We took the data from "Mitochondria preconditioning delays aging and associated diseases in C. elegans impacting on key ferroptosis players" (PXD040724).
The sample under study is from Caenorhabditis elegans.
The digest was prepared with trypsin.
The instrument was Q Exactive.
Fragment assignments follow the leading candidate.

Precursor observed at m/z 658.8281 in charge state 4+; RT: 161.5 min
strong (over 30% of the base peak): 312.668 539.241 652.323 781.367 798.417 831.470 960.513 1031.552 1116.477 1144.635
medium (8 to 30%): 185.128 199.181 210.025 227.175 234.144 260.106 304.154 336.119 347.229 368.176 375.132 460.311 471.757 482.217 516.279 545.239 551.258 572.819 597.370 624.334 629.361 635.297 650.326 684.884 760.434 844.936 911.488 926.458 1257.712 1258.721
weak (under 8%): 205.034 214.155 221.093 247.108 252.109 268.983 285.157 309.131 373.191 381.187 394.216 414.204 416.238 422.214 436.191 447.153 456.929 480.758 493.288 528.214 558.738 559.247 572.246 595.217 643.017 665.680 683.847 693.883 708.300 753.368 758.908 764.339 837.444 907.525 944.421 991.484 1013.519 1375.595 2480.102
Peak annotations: y(2) +SK 234.144; y(3) +L 347.229; y(4) +L 460.311; y(5) +H 597.370; y(6) +Y 760.434; y(7) +A 831.470; y(7)(2+) 416.238; y(8) +E 960.513; y(8)(2+) 480.758; y(9) +A 1031.552; y(9)(2+) 516.279; y(10) +I 1144.635; y(10)(2+) 572.819; y(11) +L 1257.712; y(11)(2+) 629.361; y(13)(2+) +MQ 758.908; y(15)(2+) +GD 844.936; y(16)(2+) +Y 926.458; b(3) +MVH 368.176; b(4) +N 482.217; b(5) +G 539.241; b(6) +I 652.323; b(7) +E 781.367; b(8) +Y 944.421; b(10) +GD 1116.477; b(10)(2+) 558.738; y(8)-H2O(2+) 471.757; y(12)-NH3(2+) 684.884; b(6)-NH3 635.297; b(7)-NH3 764.339; a(7) 753.368; internal IA 185.128; internal LI-CO 199.181; internal YG 221.093; internal LI 227.175; internal HN 252.109; internal MQ 260.106; internal NGI 285.157; internal HNG 309.131; internal YGD 336.119; internal MQL 373.191; internal DMQ 375.132; internal HNGI 422.214; y(11) 13C 1258.721
Interpretation: MVHNGIEYGDMQLIAEAYHLLSK (0.99)
Modified residues: none; Share of listed intensity explained: 74%; Bonds covered: 17 of 22; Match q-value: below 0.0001; Taxon: Caenorhabditis elegans; Order taken from the database: M1-H3, G9-D10, M11-Q12, S22-K23